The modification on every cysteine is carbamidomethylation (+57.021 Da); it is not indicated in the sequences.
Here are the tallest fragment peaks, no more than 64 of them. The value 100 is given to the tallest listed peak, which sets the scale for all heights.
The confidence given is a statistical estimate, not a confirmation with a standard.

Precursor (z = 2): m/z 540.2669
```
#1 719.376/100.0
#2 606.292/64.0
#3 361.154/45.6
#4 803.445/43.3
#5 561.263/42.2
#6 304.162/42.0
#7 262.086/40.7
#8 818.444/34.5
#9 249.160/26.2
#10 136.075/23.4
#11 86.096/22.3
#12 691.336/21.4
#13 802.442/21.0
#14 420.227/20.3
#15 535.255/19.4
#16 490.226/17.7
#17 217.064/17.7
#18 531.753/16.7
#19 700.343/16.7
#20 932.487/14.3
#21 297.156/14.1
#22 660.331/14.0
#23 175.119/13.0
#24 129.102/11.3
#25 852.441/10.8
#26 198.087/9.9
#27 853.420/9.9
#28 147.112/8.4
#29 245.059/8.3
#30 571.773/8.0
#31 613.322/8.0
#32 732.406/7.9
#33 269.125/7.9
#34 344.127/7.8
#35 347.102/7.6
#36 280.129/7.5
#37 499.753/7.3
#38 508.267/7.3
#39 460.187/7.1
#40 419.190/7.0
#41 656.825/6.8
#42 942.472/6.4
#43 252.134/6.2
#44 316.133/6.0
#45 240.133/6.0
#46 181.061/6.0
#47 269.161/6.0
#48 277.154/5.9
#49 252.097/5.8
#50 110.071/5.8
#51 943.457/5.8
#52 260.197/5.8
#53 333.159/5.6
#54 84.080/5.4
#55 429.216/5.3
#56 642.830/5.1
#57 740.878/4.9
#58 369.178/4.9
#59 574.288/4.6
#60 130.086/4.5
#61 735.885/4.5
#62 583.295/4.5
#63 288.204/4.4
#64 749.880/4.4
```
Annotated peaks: 719.376 (y6); 606.292 (y5); 361.154 (b3); 262.086 (b2); 818.444 (y7); 86.096 (imm L/I); 420.227 (y3); 535.255 (y4); 531.753 (precursor-NH3^2+); 932.487 (y8); 297.156 (b3-CH4SO); 129.102 (y1-H2O); 198.087 (b2-CH4SO); 147.112 (y1); 245.059 (b2-NH3); 344.127 (b3-NH3); 347.102 (internal ADC); 508.267 (precursor-CH4SO^2+); 460.187 (internal LADC); 260.197 (y2); 333.159 (a3); 84.080 (imm K-NH3); 130.086 (y1-NH3)
Leading candidate: M[Oxidation]NVLADCLK
Posterior probability: 99%
Modifications: oxidation on M1; Theoretical neutral mass: 1078.5151 Da; Mass error: +3.8 ppm; Share of listed intensity explained: 50%; Backbone bonds with an ion: 8 of 8; From protein: Ribosomal protein RPS15A (RPS15A, A0A125YJX2); Residues: 105-113; Observed mass: 1078.519 Da; Residues whose order the peaks leave open: none

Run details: Sample: Toxoplasma gondii ME49. Sample conditions: strain: ME49; extract: in-gel tryptic digest. Digestion enzyme: trypsin. The peptides were measured on Orbitrap Eclipse.